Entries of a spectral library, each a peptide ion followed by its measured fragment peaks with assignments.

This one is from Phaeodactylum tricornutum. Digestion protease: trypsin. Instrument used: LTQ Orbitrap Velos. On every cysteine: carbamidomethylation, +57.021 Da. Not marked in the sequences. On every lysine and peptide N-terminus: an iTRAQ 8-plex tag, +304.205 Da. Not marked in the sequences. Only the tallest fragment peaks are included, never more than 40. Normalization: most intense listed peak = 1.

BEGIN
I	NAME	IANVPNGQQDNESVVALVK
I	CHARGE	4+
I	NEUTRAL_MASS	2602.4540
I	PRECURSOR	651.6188
# ProductMz, intensity, Annotation
136.075, 0.106, 
141.093, 0.057, 
143.101, 0.061, 
145.108, 0.063, 
201.184, 0.071, 
219.194, 0.282, 
221.194, 0.127, 
223.201, 0.088, 
305.210, 0.156, tag ion
323.219, 0.716, 
351.724, 0.138, 
397.182, 0.057, internal PNGQ
418.294, 0.200, b(1)
450.313, 0.067, 
451.315, 1.000, y(1)
452.324, 0.073, 
489.329, 0.126, b(2)
526.226, 0.104, 
550.384, 0.518, y(2)
584.765, 0.083, 
603.374, 0.599, b(3)
629.902, 0.122, 
630.016, 0.102, 
630.668, 0.066, 
663.466, 0.237, y(3)
674.449, 0.107, a(4)
687.040, 0.069, 
702.441, 0.847, b(4)
724.743, 0.079, 
734.505, 0.286, y(4)
792.900, 0.110, 
818.890, 0.075, 
822.948, 0.110, 
824.468, 0.062, 
827.406, 0.094, 
833.569, 0.189, y(5)
867.937, 0.070, 
951.511, 0.211, y(15)++
952.375, 0.106, 
1069.452, 0.077, 
END
Est. probability: 99%

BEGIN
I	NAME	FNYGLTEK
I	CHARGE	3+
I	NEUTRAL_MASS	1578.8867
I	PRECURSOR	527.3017
# ProductMz, intensity, Annotation
102.055, 0.058, immonium E
136.076, 0.867, immonium Y
139.087, 0.044, 
143.101, 0.057, 
143.117, 0.068, 
147.110, 0.055, 
201.184, 0.117, 
203.103, 0.155, internal TE-CO
203.183, 0.076, 
219.194, 0.172, 
221.194, 0.088, 
223.202, 0.050, 
231.097, 0.090, internal TE
283.664, 0.076, 
305.209, 0.154, tag ion
341.206, 0.072, y(3)++
342.685, 0.056, 
351.198, 0.049, 
365.194, 0.069, 
393.706, 0.064, 
424.283, 0.050, a(1)
451.316, 0.690, y(1)
452.278, 0.342, b(1)
500.772, 0.042, 
506.296, 0.086, 
538.326, 0.071, a(2)
562.347, 0.129, y(2)-H2O
566.321, 0.966, b(2)
580.358, 0.407, y(2)
630.365, 0.068, 
681.405, 0.590, y(3)
701.389, 0.111, a(3)
729.385, 0.210, b(3)
769.382, 0.086, b(4)-NH3
786.406, 1.000, b(4)
794.484, 0.068, y(4)
833.502, 0.053, y(5)-H2O
851.513, 0.077, y(5)
871.493, 0.071, a(5)
899.489, 0.183, b(5)
END
Est. probability: 99%

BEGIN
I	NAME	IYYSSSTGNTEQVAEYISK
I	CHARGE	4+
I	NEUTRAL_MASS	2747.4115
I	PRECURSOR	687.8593
# ProductMz, intensity, Annotation
101.071, 0.051, immonium Q
102.055, 0.048, immonium E
136.076, 0.593, immonium Y
201.087, 0.069, internal AE
219.194, 0.077, 
249.157, 0.047, 
305.210, 0.088, tag ion
372.712, 0.046, 
416.229, 0.068, 
418.294, 0.190, b(1)
451.315, 0.423, y(1)
537.346, 0.071, 
538.347, 1.000, y(2)
581.359, 0.194, b(2)
615.414, 0.046, 
625.406, 0.058, 
630.869, 0.064, 
643.414, 0.247, 
651.433, 0.256, y(3)
666.347, 0.205, 
689.835, 0.058, 
744.418, 0.126, b(3)
745.346, 0.048, 
800.385, 0.078, 
809.377, 0.071, 
814.497, 0.129, y(4)
818.396, 0.054, 
831.458, 0.083, b(4)
859.411, 0.085, 
867.921, 0.094, 
889.470, 0.067, 
894.446, 0.056, 
918.499, 0.049, b(5)
943.537, 0.094, y(5)
958.966, 0.046, 
987.507, 0.063, b(6)-H2O
1005.515, 0.054, b(6)
1014.581, 0.119, y(6)
1015.568, 0.046, 
1069.516, 0.054, 
END
Est. probability: 99%

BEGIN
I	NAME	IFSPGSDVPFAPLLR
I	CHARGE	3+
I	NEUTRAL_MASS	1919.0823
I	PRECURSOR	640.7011
# ProductMz, intensity, Annotation
110.071, 0.185, 
136.076, 0.254, 
175.119, 0.160, y(1)
201.183, 0.123, 
219.194, 0.185, 
221.194, 0.101, 
223.201, 0.089, 
245.128, 0.106, internal PF
257.093, 0.127, 
259.093, 0.288, 
276.166, 0.092, 
305.209, 0.147, 
357.140, 0.239, internal PGSD
394.310, 0.245, 
407.252, 0.178, y(7)++
412.320, 0.198, 
418.294, 0.291, b(1)
430.331, 0.185, 
451.314, 0.346, 
467.310, 0.099, 
498.339, 0.158, y(4)
518.319, 0.159, 
548.367, 0.145, 
561.374, 0.148, 
565.362, 0.156, b(2)
569.377, 0.214, y(5)
584.679, 0.127, 
585.007, 0.441, 
613.948, 0.105, 
632.334, 0.100, 
634.385, 0.111, b(3)-H2O
652.393, 0.276, b(3)
702.442, 0.092, 
716.445, 0.221, y(6)
765.366, 0.178, 
795.397, 0.147, 
813.497, 1.000, y(7)
864.437, 0.146, 
1008.528, 0.480, b(7)
1107.600, 0.118, b(8)
END
Est. probability: 99%

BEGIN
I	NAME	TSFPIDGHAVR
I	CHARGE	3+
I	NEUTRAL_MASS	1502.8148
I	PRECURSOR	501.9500
# ProductMz, intensity, Annotation
175.119, 0.091, y(1)
183.149, 0.100, 
238.142, 0.059, 
270.157, 0.132, y(5)++
305.208, 0.063, 
311.677, 0.083, 
320.683, 0.056, 
326.171, 0.094, internal PID
327.670, 0.068, y(6)++
345.224, 0.091, y(3)
356.223, 0.065, 
356.699, 0.095, 
369.209, 0.156, 
388.249, 0.056, 
406.258, 0.064, b(1)
432.738, 1.000, y(8)++
451.316, 0.248, 
458.309, 0.223, 
474.941, 0.070, 
475.279, 0.207, b(2)-H2O
482.288, 0.073, y(4)
484.289, 0.082, 
493.291, 0.418, b(2)
495.942, 0.142, precursor-H2O+++
506.273, 0.072, y(9)++
539.305, 0.267, y(5)
571.390, 0.058, 
598.353, 0.120, 
612.365, 0.137, a(3)
622.346, 0.162, b(3)-H2O
623.340, 0.057, 
640.357, 0.936, b(3)
654.332, 0.710, y(6)
679.376, 0.270, 
699.446, 0.074, 
711.437, 0.056, 
767.417, 0.270, y(7)
792.465, 0.188, 
864.467, 0.480, y(8)
965.525, 0.054, b(6)
END
Est. probability: 90%